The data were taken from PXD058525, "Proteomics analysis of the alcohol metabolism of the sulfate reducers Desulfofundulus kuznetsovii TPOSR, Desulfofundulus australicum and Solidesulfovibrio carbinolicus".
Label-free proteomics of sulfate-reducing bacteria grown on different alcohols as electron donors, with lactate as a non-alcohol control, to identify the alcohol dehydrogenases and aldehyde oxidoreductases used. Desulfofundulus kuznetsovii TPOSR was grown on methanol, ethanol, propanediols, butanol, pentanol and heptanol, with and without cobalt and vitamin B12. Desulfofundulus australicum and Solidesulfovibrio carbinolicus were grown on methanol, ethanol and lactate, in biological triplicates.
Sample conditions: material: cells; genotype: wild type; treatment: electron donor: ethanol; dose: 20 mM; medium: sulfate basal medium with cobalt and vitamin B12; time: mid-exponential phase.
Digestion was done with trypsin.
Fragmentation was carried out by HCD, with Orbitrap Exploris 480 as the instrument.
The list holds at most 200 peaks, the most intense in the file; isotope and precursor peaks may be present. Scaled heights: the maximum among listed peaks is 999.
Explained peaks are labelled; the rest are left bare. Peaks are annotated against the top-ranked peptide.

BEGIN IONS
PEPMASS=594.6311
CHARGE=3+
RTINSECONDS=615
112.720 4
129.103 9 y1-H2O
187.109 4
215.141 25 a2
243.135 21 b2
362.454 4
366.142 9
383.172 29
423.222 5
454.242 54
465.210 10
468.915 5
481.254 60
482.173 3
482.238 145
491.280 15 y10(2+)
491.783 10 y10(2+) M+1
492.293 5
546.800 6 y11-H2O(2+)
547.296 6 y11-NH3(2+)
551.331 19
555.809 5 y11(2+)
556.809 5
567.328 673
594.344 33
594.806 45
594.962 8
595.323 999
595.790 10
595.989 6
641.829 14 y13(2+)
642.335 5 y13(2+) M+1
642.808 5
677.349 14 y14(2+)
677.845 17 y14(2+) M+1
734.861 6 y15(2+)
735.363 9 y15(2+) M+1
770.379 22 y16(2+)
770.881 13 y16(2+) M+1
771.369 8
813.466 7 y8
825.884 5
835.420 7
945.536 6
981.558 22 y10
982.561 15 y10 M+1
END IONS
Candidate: IEADAGDEPAAERPAAAK 90%
Molecular formula: C74H120N22O29
Calculated monoisotopic mass: 1780.8592 Da
Mass error: +6.9 ppm
Explained intensity: 10%
Backbone bonds with an ion: 7 of 17
Precursor neutral mass: 1780.871 Da
Stretches of unproven order: I1-E2, G6-D7, P9-A10, A11-K18